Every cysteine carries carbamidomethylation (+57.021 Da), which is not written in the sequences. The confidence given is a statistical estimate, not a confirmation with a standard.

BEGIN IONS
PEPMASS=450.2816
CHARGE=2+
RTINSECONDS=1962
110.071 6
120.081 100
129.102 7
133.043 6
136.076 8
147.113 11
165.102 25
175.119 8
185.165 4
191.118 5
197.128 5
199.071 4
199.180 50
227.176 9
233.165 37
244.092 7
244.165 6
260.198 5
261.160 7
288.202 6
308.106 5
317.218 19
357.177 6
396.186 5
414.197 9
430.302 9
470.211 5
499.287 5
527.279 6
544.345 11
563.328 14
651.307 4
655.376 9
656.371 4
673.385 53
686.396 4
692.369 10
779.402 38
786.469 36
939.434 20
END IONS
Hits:
  LLENIGIK | 0.99
Modified residues: none | Molecular formula: C41H74N10O12 | Mass error: -0.1 ppm | Intensity explained: 40% | Bond coverage: 7 of 7 | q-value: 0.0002 | Taxon: Bos taurus | Measured neutral mass: 898.549 Da | Residues the ladder does not order: none
Assigned peaks: y1 147.113, y2 260.198, y3 317.218, y4 430.302, y5 544.345, y6 673.385, y7 786.469, b2 227.176, y1-H2O 129.102, y6-H2O 655.376, a2 199.180, int LEN 357.177, int ENIG 414.197

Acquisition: Species sampled: Bos taurus. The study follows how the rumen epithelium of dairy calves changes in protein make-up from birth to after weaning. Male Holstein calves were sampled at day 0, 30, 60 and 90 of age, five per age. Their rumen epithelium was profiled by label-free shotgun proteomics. Sample details: strain: Holstein; material: rumen epithelium. Protease used: trypsin. The peptide ions were fragmented by HCD; the mass spectrometer was Q Exactive HF.